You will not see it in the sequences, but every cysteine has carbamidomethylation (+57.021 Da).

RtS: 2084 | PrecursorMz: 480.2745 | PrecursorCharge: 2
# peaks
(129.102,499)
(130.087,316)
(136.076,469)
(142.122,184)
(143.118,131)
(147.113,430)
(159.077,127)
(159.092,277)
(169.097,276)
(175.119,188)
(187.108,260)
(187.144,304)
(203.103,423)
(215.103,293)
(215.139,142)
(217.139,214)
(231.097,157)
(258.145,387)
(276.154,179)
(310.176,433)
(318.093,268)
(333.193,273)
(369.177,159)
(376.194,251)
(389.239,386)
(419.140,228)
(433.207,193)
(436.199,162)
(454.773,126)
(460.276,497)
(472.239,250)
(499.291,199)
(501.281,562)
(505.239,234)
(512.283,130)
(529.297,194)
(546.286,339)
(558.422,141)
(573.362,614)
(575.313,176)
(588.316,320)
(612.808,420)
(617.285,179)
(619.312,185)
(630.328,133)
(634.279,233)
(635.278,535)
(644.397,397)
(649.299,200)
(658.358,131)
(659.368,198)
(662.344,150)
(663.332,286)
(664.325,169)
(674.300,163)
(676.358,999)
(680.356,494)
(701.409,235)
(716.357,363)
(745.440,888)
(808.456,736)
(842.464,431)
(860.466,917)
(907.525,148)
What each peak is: y1-H2O 129.10, y1-NH3 130.09, y1 147.11, a2 187.11, b2 215.10, y2-H2O 258.15, y2 276.15, b4-H2O 369.18, y3 389.24, y4 460.28, y5 573.36, y6 644.40, y7 745.44, y8-H2O 842.46, y8 860.47
Likeliest peptide: VDTALALEK [near certain]
Molecular formula: C42H74N10O15
Calculated monoisotopic mass: 958.5335 Da
Error: +1.0 ppm
Backbone bonds with an ion: 8 of 8
Protein: SH2 domain-containing adapter protein D (Shd, A0A8I6ACG0)
Location: 214-222
Species: Rattus norvegicus

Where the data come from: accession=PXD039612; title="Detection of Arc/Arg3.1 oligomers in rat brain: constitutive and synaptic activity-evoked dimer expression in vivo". Material from Rattus norvegicus was analysed. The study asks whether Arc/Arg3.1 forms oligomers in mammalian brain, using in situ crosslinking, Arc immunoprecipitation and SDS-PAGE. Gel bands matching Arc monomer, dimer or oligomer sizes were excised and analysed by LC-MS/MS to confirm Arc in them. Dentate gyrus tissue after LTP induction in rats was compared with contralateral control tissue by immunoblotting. Peptides were produced with trypsin as the protease. Fragment spectra were generated by HCD and measured on Orbitrap Exploris 480.